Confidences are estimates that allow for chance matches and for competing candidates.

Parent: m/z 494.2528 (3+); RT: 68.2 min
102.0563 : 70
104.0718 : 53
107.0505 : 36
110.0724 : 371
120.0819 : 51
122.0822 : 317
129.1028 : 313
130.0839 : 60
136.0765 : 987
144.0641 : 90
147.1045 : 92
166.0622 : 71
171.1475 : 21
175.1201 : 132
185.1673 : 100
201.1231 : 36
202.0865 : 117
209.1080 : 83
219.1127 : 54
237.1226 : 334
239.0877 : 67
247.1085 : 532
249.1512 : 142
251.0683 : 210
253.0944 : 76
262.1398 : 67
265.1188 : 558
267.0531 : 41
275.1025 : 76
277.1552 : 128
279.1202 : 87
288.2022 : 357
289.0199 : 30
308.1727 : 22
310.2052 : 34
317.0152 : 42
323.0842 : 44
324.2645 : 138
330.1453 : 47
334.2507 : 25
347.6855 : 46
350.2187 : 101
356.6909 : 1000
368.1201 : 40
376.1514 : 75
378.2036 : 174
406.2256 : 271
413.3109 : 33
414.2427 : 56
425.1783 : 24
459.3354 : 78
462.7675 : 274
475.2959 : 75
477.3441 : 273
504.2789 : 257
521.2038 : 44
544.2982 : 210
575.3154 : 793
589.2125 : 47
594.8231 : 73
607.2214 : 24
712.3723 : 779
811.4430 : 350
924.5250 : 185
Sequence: EYTYLVHASEIR - 0.99
Chemical formula: C67H101N17O21
Monoisotopic mass: 1479.7358 Da
Precursor error: +0.5 ppm
Explained intensity: 64%
Bonds covered: 9 of 11
Source protein: KOW domain-containing protein (GSPATT00023145001, A0E3V5)
Taxon: Paramecium tetraurelia
Neutral mass: 1479.737 Da
Identified fragments:
102.0563 : 70 <a1>
104.0718 : 53 <none>
107.0505 : 36 <none>
110.0724 : 371 <Imm-H>
120.0819 : 51 <none>
122.0822 : 317 <none>
129.1028 : 313 <none>
130.0839 : 60 <none>
136.0765 : 987 <Imm-Y>
144.0641 : 90 <none>
147.1045 : 92 <none>
166.0622 : 71 <none>
171.1475 : 21 <none>
175.1201 : 132 <y1>
185.1673 : 100 <none>
201.1231 : 36 <none>
202.0865 : 117 <none>
209.1080 : 83 <none>
219.1127 : 54 <none>
237.1226 : 334 <none>
239.0877 : 67 <none>
247.1085 : 532 <none>
249.1512 : 142 <none>
251.0683 : 210 <none>
253.0944 : 76 <none>
262.1398 : 67 <none>
265.1188 : 558 <a2>
267.0531 : 41 <none>
275.1025 : 76 <b2-18>
277.1552 : 128 <internal YL>
279.1202 : 87 <none>
288.2022 : 357 <y2>
289.0199 : 30 <none>
308.1727 : 22 <internal VHA>
310.2052 : 34 <none>
317.0152 : 42 <none>
323.0842 : 44 <none>
324.2645 : 138 <none>
330.1453 : 47 <none>
334.2507 : 25 <none>
347.6855 : 46 <y6-18^2>
350.2187 : 101 <internal LVH>
356.6909 : 1000 <y6^2>
368.1201 : 40 <none>
376.1514 : 75 <b3-18>
378.2036 : 174 <internal TYL>
406.2256 : 271 <y7^2>
413.3109 : 33 <none>
414.2427 : 56 <none>
425.1783 : 24 <internal HASE>
459.3354 : 78 <none>
462.7675 : 274 <y8^2>
475.2959 : 75 <none>
477.3441 : 273 <none>
504.2789 : 257 <y4>
521.2038 : 44 <none>
544.2982 : 210 <y9^2>
575.3154 : 793 <y5>
589.2125 : 47 <none>
594.8231 : 73 <y10^2>
607.2214 : 24 <none>
712.3723 : 779 <y6>
811.4430 : 350 <y7>
924.5250 : 185 <y8>

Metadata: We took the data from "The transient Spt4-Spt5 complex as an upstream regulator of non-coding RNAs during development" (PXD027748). The sample comes from Paramecium tetraurelia. The study examines the role of the Spt4-Spt5 elongation complex in germline non-coding transcription during meiosis in Paramecium tetraurelia. Cells expressing 3xFLAG-tagged Spt4mB or Spt5m, and control cells, were harvested at the start of the sexual cycle, and anti-FLAG pull-downs were analysed by mass spectrometry to identify interacting proteins. The proteins had been digested by trypsin. Instrument = Q Exactive.